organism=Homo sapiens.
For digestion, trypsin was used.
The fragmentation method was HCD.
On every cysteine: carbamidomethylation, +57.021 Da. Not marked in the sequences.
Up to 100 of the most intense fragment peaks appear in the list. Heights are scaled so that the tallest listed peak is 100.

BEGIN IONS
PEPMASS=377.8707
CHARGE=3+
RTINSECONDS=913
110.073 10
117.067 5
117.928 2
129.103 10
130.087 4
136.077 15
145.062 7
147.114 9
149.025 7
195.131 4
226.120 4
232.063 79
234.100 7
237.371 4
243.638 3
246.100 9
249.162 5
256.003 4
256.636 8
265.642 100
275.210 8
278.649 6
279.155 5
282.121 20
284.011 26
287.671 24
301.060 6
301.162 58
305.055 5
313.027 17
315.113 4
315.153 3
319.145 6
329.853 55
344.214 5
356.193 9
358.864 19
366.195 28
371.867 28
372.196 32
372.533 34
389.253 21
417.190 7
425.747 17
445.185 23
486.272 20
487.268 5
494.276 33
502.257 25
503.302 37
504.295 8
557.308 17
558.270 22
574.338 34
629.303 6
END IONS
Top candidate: GSHYIANNKK
Reliability: 99%
Chemical formula: C49H78N16O15
Calculated monoisotopic mass: 1130.5833 Da
Precursor mass error: +6.2 ppm
Intensity explained: 56%
Bond coverage: 9 of 9
Protein: Ciliary neurotrophic factor (CNTF, P26441)
Location: 190-199
Interpreted peaks:
329.853	y8³⁺
503.302	y4
372.533	prec-NH3³⁺ isotope
574.338	y5
494.276	y8²⁺
372.196	prec-NH3³⁺
371.867	prec-H2O³⁺
287.671	y5²⁺
445.185	b4
558.270	b5
389.253	y3
282.121	b3
486.272	y4-NH3
358.864	y9³⁺
425.747	y7²⁺
557.308	y5-NH3
136.077	Y immonium
129.103	y1-H2O
110.073	H immonium
147.114	y1
275.210	y2
417.190	a4
145.062	b2
629.303	b6
117.067	a2
279.155	y5-NH3²⁺
344.214	y6²⁺
195.131	y3²⁺
130.087	y1-NH3
243.638	y4-NH3²⁺
315.153	b6²⁺